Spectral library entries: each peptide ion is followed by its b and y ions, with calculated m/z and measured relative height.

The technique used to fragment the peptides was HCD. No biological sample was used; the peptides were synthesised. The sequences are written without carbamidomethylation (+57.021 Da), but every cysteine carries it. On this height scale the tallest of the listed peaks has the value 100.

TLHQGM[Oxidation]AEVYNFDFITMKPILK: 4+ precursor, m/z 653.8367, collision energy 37
mz 147.113 intens 52 y1
mz 187.144 intens 34 y3(2+)
mz 215.139 intens 21 b2
mz 260.197 intens 47 y2
mz 442.700 intens 30 b8(2+)
mz 470.334 intens 100 y4
mz 480.257 intens 23 b4
mz 537.278 intens 22 b5
mz 598.429 intens 34 y5
mz 676.886 intens 21 y11(2+)
mz 684.313 intens 31 b6
mz 755.350 intens 50 b7
mz 830.517 intens 79 y7
mz 884.393 intens 60 b8
mz 943.601 intens 45 y8
mz 1090.669 intens 35 y9
mz 1205.696 intens 27 y10

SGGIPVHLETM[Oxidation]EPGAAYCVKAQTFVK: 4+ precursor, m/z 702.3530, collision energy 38
mz 145.061 intens 49 b2
mz 147.113 intens 52 y1
mz 197.128 intens 10 y3(2+)
mz 202.082 intens 100 b3
mz 246.181 intens 27 y2
mz 315.166 intens 15 b4
mz 393.250 intens 15 y3
mz 411.248 intens 6 y7(2+)
mz 412.219 intens 3 b5
mz 494.297 intens 13 y4
mz 511.287 intens 2 b6
mz 513.938 intens 7 y14(3+)
mz 540.797 intens 8 y9(2+)
mz 622.356 intens 19 y5
mz 648.346 intens 10 b7
mz 657.847 intens 10 y11(2+)
mz 693.393 intens 36 y6
mz 711.340 intens 4 b14(2+)
mz 721.877 intens 11 y13(2+)
mz 761.430 intens 12 b8
mz 770.403 intens 36 y14(2+)
mz 821.488 intens 30 y7
mz 890.473 intens 9 b9
mz 920.556 intens 16 y8
mz 991.521 intens 6 b10
mz 1080.587 intens 23 y9
mz 1243.650 intens 16 y10
mz 1267.599 intens 3 b12
mz 1314.688 intens 8 y11
mz 1442.746 intens 3 y13
mz 1539.799 intens 9 y14

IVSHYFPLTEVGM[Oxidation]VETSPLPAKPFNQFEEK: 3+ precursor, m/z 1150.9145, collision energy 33
mz 147.113 intens 8 y1
mz 213.160 intens 7 b2
mz 276.155 intens 8 y2
mz 405.198 intens 8 y3
mz 437.251 intens 29 b4
mz 552.266 intens 17 y4
mz 600.314 intens 53 b5
mz 643.843 intens 9 b11(2+)
mz 667.841 intens 23 y11(2+)
mz 672.353 intens 24 b12(2+)
mz 747.382 intens 59 b6
mz 794.368 intens 11 y6
mz 844.435 intens 9 b7
mz 957.519 intens 10 b8
mz 1038.489 intens 100 y8
mz 1058.567 intens 10 b9
mz 1143.080 intens 14 b21(2+)
mz 1166.584 intens 17 y9
mz 1187.609 intens 21 b10
mz 1237.621 intens 10 y10
mz 1286.678 intens 14 b11
mz 1334.674 intens 59 y11
mz 1343.699 intens 10 b12
mz 1352.681 intens 11 y24(2+)
mz 1426.215 intens 9 y25(2+)
mz 1544.811 intens 25 y13
mz 1732.891 intens 13 y15

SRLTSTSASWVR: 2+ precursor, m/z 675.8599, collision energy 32
mz 175.119 intens 100 y1
mz 244.140 intens 31 b2
mz 274.187 intens 10 y2
mz 357.224 intens 8 b3
mz 367.196 intens 14 b7(2+)
mz 458.272 intens 3 b4
mz 460.267 intens 8 y3
mz 539.270 intens 2 b10(2+)
mz 545.304 intens 2 b5
mz 547.299 intens 8 y4
mz 588.804 intens 2 b11(2+)
mz 618.336 intens 15 y5
mz 632.344 intens 8 y11(2+)
mz 646.352 intens 11 b6
mz 705.368 intens 30 y6
mz 733.384 intens 8 b7
mz 804.421 intens 18 b8
mz 806.416 intens 31 y7
mz 891.453 intens 60 b9
mz 893.448 intens 63 y8
mz 994.495 intens 69 y9
mz 1077.532 intens 45 b10
mz 1107.579 intens 79 y10
mz 1176.601 intens 25 b11

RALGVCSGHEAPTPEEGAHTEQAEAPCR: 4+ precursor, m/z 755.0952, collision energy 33
mz 175.119 intens 17 y1
mz 432.202 intens 26 y3
mz 469.735 intens 48 b9(2+)
mz 503.239 intens 16 y4
mz 534.256 intens 100 b10(2+)
mz 569.775 intens 71 b11(2+)
mz 599.767 intens 11 y10(2+)
mz 632.282 intens 13 y5
mz 663.796 intens 13 y12(2+)
mz 703.319 intens 19 y6
mz 728.318 intens 21 y13(2+)
mz 801.404 intens 26 b8
mz 831.378 intens 21 y7
mz 841.365 intens 44 y15(2+)
mz 910.423 intens 21 b18(2+)
mz 940.416 intens 43 y17(2+)
mz 960.420 intens 24 y8
mz 975.934 intens 23 y18(2+)
mz 1061.468 intens 24 y9
mz 1138.542 intens 10 b11

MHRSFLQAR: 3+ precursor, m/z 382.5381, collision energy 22
mz 175.119 intens 3 y1
mz 187.611 intens 1 y3(2+)
mz 213.108 intens 1 b3(2+)
mz 244.153 intens 1 y4(2+)
mz 246.156 intens 6 y2
mz 256.624 intens 2 b4(2+)
mz 269.107 intens 5 b2
mz 330.158 intens 7 b5(2+)
mz 361.203 intens 4 y6(2+)
mz 374.215 intens 19 y3
mz 386.700 intens 8 b6(2+)
mz 439.254 intens 23 y7(2+)
mz 450.729 intens 2 b7(2+)
mz 486.248 intens 1 b8(2+)
mz 487.299 intens 7 y4
mz 507.783 intens 100 y8(2+)
mz 512.240 intens 1 b4
mz 634.367 intens 2 y5
mz 659.308 intens 5 b5
mz 721.399 intens 2 y6
mz 772.392 intens 2 b6

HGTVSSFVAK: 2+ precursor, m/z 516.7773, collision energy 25
mz 147.113 intens 38 y1
mz 195.088 intens 71 b2
mz 218.150 intens 56 y2
mz 296.135 intens 17 b3
mz 317.218 intens 11 y3
mz 358.672 intens 10 b7(2+)
mz 395.204 intens 9 b4
mz 408.206 intens 17 b8(2+)
mz 443.725 intens 3 b9(2+)
mz 464.287 intens 2 y4
mz 482.236 intens 3 b5
mz 551.319 intens 4 y5
mz 569.268 intens 7 b6
mz 638.351 intens 17 y6
mz 716.336 intens 39 b7
mz 737.419 intens 21 y7
mz 815.405 intens 47 b8
mz 838.467 intens 54 y8
mz 886.442 intens 38 b9
mz 895.488 intens 100 y9